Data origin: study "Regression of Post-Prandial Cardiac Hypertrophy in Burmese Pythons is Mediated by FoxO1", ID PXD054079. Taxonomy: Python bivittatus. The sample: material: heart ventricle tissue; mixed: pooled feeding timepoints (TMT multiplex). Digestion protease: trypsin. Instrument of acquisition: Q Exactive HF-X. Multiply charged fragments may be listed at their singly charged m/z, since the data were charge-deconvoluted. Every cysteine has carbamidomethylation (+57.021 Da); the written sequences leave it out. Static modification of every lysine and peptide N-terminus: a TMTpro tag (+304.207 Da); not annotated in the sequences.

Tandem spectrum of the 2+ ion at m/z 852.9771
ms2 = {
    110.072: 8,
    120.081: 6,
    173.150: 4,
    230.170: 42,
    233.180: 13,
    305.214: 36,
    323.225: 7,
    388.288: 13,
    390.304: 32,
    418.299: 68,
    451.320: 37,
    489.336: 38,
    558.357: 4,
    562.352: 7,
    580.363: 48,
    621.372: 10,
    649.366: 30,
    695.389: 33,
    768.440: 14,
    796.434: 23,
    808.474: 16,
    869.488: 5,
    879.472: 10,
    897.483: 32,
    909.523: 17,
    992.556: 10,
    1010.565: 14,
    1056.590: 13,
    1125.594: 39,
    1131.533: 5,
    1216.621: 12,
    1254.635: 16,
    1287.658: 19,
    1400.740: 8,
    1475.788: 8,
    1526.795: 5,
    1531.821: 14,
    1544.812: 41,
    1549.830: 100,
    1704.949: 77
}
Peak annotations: 1704.949 [p], 418.299 [b1], 580.363 [y2], 1125.594 [b7], 489.336 [b2], 451.320 [y1], 305.214 [cleaved tag], 695.389 [y3], 390.304 [a1], 897.483 [b5], 649.366 [b3], 796.434 [b4], 1287.658 [y8], 909.523 [y5], 1254.635 [b8], 808.474 [y4], 768.440 [a4], 1010.565 [b6], 1056.590 [y6], 1216.621 [y7], 992.556 [b6-H2O], 879.472 [b5-H2O], 621.372 [a3], 562.352 [y2-H2O], 120.081 [immonium F], 869.488 [a5]
Best hit: LACFTIDEK (99%)
Chemical formula: C64[13C]14H127N13[15N]4O22S
Bond coverage: 8 of 8
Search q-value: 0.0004
From protein: Sarcosine dehydrogenase, mitochondrial (LOC103050331, A0A9F5J459)
Protein's organism: Python bivittatus
Observed mass: 1703.940 Da